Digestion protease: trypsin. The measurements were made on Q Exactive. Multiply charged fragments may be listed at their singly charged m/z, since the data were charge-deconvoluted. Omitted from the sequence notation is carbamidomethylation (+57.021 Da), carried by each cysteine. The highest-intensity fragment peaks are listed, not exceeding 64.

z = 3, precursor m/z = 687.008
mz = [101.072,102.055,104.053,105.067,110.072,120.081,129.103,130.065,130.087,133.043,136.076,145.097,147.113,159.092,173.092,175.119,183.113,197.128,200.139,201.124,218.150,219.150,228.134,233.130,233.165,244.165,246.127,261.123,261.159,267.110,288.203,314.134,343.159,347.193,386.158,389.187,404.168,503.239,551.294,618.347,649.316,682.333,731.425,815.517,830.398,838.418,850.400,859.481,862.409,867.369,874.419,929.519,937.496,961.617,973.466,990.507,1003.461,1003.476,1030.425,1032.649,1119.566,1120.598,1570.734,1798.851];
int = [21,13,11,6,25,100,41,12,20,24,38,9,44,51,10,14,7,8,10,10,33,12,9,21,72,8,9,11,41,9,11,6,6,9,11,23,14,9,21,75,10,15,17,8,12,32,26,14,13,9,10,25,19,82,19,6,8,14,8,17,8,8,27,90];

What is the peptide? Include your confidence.
#1 LFVECLSGYKGETDIEAK | 99%

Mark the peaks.
102.055 -> imm(E); 120.081 -> imm(F); 129.103 -> y1-H2O; 130.087 -> y1-NH3; 133.043 -> imm(C(cam)); 136.076 -> imm(Y); 147.113 -> y1; 200.139 -> y2-H2O; 201.124 -> y2-NH3; 218.150 -> y2; 233.165 -> a2; 261.159 -> b2; 347.193 -> y3; 649.316 -> y12 2+; 850.400 -> y15 2+; 862.409 -> y8; 973.466 -> y17 2+; 990.507 -> y9; 1570.734 -> y14; 1798.851 -> y16